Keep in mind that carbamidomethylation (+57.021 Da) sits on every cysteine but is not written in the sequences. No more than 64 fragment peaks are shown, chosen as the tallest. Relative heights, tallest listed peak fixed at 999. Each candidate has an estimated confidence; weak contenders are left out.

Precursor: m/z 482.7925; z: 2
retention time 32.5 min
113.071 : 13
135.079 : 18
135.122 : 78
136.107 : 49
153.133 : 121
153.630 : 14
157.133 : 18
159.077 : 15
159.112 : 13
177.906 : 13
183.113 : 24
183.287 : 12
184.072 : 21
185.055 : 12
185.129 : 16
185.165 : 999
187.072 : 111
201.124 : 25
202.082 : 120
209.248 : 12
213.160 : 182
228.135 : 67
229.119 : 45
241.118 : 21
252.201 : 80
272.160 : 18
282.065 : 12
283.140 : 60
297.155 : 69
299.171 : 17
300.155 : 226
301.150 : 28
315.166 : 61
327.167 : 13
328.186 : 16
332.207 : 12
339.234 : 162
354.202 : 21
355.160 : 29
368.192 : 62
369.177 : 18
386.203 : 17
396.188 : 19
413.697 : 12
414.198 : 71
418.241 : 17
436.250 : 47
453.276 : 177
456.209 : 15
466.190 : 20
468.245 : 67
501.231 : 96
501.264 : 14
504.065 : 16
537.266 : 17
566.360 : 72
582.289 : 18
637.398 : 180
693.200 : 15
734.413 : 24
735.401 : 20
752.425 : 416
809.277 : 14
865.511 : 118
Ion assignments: 153.133 (y1 +K(+6)); 252.201 (y2 +V); 339.234 (y3 +S); 453.276 (y4 +N); 566.360 (y5 +L); 637.398 (y6 +A); 752.425 (y7 +D); 865.511 (y8 +L); 213.160 (b2 +VL); 328.186 (b3 +D); 135.122 (y1-H2O); 136.107 (y1-NH3); 436.250 (y4-NH3); 734.413 (y7-H2O); 735.401 (y7-NH3); 185.165 (a2); 157.133 (internal AL-CO); 159.077 (internal DA-CO); 184.072 (internal NS-H2O); 185.129 (internal AL); 187.072 (internal DA); 201.124 (internal LD-CO); 202.082 (internal NS); 228.135 (internal LN); 229.119 (internal LD); 283.140 (internal NSV-H2O); 297.155 (internal LNS-H2O); 299.171 (internal ALN); 300.155 (internal LDA); 301.150 (internal NSV); 315.166 (internal LNS); 386.203 (internal ALNS); 414.198 (internal DALN)
Interpretation: VLDALNSVK(+6)
Probability: 99%
Modified residues: a heavy SILAC label on K9
Calculated mass: 963.5696 Da
Cleavages seen: 8 of 8
Source protein: Carbonic anhydrase 1 (Ca1, P13634)
Taxon: Mus musculus
Neutral mass: 963.570 Da

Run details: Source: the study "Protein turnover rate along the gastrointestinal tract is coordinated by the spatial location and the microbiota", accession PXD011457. The sample was sourced from Mus musculus. Experimental condition: treatment: germ-free. Cleavage enzyme: trypsin. MS2 fragmentation method: HCD.